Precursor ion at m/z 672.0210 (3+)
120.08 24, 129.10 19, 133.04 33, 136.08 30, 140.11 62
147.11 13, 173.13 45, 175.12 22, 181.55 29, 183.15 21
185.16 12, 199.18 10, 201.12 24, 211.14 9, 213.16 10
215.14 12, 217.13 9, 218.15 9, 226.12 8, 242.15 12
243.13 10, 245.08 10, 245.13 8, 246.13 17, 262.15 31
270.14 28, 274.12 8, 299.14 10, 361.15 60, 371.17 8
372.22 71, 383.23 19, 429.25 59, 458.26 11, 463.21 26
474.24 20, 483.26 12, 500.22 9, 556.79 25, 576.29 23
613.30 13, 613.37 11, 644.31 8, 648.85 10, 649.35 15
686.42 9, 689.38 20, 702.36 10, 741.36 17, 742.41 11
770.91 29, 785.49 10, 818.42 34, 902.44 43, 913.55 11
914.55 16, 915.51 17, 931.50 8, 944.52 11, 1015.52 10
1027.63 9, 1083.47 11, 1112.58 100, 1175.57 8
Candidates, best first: {"SLC[Carbamidomethyl]IPFK[Propionyl]PLC[Carbamidomethyl]ELQPGAK": "90%"}
Theoretical neutral mass: 2013.0427 Da | Explained intensity: 53% | Backbone bonds with an ion: 12 of 16 | From protein: Bifunctional glutamate/proline--tRNA ligase (EPRS1, P07814) | Position in protein: 1478-1494 | Taxon: Homo sapiens | Measured neutral mass: 2013.041 Da
Explained peaks:
120.08 24 <Imm-F>, 129.10 19 <y1-H2O>, 133.04 33 <Imm-C(cam)>, 136.08 30 <unassigned>, 140.11 62 <unassigned>
147.11 13 <y1>, 173.13 45 <a2>, 175.12 22 <unassigned>, 181.55 29 <unassigned>, 183.15 21 <unassigned>
185.16 12 <unassigned>, 199.18 10 <unassigned>, 201.12 24 <b2>, 211.14 9 <unassigned>, 213.16 10 <unassigned>
215.14 12 <unassigned>, 217.13 9 <unassigned>, 218.15 9 <y2>, 226.12 8 <internal-PGA>, 242.15 12 <unassigned>
243.13 10 <unassigned>, 245.08 10 <unassigned>, 245.13 8 <unassigned>, 246.13 17 <unassigned>, 262.15 31 <unassigned>
270.14 28 <unassigned>, 274.12 8 <unassigned>, 299.14 10 <unassigned>, 361.15 60 <b3>, 371.17 8 <internal-C[Carbamidomethyl]IP>
372.22 71 <y4>, 383.23 19 <unassigned>, 429.25 59 <internal-PFK[Propionyl]>, 458.26 11 <unassigned>, 463.21 26 <unassigned>
474.24 20 <b4>, 483.26 12 <y5-NH3>, 500.22 9 <internal-PLC[Carbamidomethyl]E>, 556.79 25 <y10^2>, 576.29 23 <unassigned>
613.30 13 <internal-PLC[Carbamidomethyl]EL>, 613.37 11 <y6>, 644.31 8 <unassigned>, 648.85 10 <y11^2>, 649.35 15 <y11^2 iso1>
686.42 9 <unassigned>, 689.38 20 <unassigned>, 702.36 10 <unassigned>, 741.36 17 <internal-PLC[Carbamidomethyl]ELQ>, 742.41 11 <y7>
770.91 29 <y13^2>, 785.49 10 <unassigned>, 818.42 34 <unassigned>, 902.44 43 <y8>, 913.55 11 <unassigned>
914.55 16 <unassigned>, 915.51 17 <unassigned>, 931.50 8 <unassigned>, 944.52 11 <unassigned>, 1015.52 10 <y9>
1027.63 9 <unassigned>, 1083.47 11 <unassigned>, 1112.58 100 <y10>, 1175.57 8 <unassigned>

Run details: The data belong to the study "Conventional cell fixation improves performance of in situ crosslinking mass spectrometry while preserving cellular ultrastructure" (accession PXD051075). Species in the dataset: Escherichia coli and Homo sapiens. The sample: strain: A549; material: cells; treatment: 4% formaldehyde fixation; dose: 1 mM labeling reagent; time: 30 min labeling; medium: Ham's F-12K with 10% FBS. The protease here was trypsin. Fragmentation by HCD; spectra measured on Orbitrap Eclipse.